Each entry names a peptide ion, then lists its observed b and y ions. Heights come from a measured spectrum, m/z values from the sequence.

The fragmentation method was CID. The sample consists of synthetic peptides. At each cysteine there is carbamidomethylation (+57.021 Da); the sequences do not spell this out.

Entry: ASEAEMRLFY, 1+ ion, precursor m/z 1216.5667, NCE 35
359.156[1] b4
442.234[1] y3
488.199[6] b5
598.335[4] y4
619.239[4] b6
729.375[100] y5
775.340[36] b7
858.418[4] y6
888.424[12] b8
929.455[86] y7
1035.493[51] b9
1058.498[6] y8
1145.530[3] y9

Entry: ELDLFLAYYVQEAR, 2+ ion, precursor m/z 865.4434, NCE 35
243.134[1] b2
246.156[2] y2
358.161[5] b3
375.199[14] y3
471.245[5] b4
503.257[35] y4
602.326[36] y5
618.313[17] b5
630.325[1] y10^2
686.867[4] y11^2
731.397[31] b6
744.380[1] y12^2
765.389[89] y6
800.922[1] y13^2
802.435[48] b7
928.452[100] y7
965.498[43] b8
999.489[82] y8
1112.573[57] y9
1128.561[22] b9
1227.630[32] b10
1259.642[28] y10
1355.688[17] b11
1372.726[3] y11
1484.731[8] b12
1487.753[3] y12
1555.768[8] b13

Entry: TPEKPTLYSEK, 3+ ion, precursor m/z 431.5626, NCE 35
147.113[6] y1
182.097[1] y3^2
199.108[12] b2
263.629[13] y4^2
276.155[2] y2
277.153[2] b5^2
320.171[6] y5^2
327.676[5] b6^2
328.150[2] b3
363.187[21] y3
370.695[23] y6^2
384.219[17] b7^2
456.245[6] b4
465.750[3] b8^2
483.269[7] y8^2
509.266[4] b9^2
526.251[57] y4
547.790[27] y9^2
553.298[2] b5
573.787[5] b10^2
596.316[100] y10^2
639.335[11] y5
654.346[3] b6
740.383[2] y6
767.430[6] b7
837.435[17] y7
930.493[1] b8
965.530[3] y8
1017.525[1] b9
1094.573[1] y9
1146.568[1] b10